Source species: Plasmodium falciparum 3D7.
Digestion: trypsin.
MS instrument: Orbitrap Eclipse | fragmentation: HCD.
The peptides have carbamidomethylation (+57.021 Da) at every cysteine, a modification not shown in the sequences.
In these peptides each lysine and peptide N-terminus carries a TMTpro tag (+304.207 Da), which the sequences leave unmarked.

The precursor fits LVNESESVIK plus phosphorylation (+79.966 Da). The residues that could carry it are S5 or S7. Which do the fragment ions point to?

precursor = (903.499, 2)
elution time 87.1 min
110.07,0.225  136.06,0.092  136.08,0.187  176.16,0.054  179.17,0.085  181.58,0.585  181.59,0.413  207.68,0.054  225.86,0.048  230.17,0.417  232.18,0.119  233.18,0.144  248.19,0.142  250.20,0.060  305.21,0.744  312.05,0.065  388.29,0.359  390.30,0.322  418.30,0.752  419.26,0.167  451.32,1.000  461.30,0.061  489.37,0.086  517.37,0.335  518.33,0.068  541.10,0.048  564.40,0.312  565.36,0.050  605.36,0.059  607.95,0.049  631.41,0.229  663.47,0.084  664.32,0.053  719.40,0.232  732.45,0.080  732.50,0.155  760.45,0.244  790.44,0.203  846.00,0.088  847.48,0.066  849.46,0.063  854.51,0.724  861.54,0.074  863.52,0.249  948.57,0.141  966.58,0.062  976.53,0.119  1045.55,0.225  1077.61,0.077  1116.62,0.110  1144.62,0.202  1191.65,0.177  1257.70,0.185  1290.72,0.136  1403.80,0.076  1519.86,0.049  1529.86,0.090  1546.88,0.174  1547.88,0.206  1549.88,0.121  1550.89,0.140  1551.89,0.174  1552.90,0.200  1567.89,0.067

The fragment evidence, b5+ at 847.48 and b6+ at 976.53, agrees with S7 but not with S5. It is on S7, making the peptide LVNESES[Phospho]VIK.

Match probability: 99%
Matched peaks: 451.32 y1+, 564.40 y2+, 663.47 y3+, 418.30 b1+, 517.37 b2+, 631.41 b3+, 760.45 b4+, 847.48 b5+, 976.53 b6+, 732.50 y4-H3PO4+, 861.54 y5-H3PO4+, 948.57 y6-H3PO4+, 1077.61 y7-H3PO4+, 1191.65 y8-H3PO4+, 1290.72 y9-H3PO4+, 1045.55 b7-H3PO4+, 1144.62 b8-H3PO4+, 1257.70 b9-H3PO4+, 390.30 a1+, 489.37 a2+, 732.45 a4+, 854.51 p-H3PO4++, 305.21 cleaved tag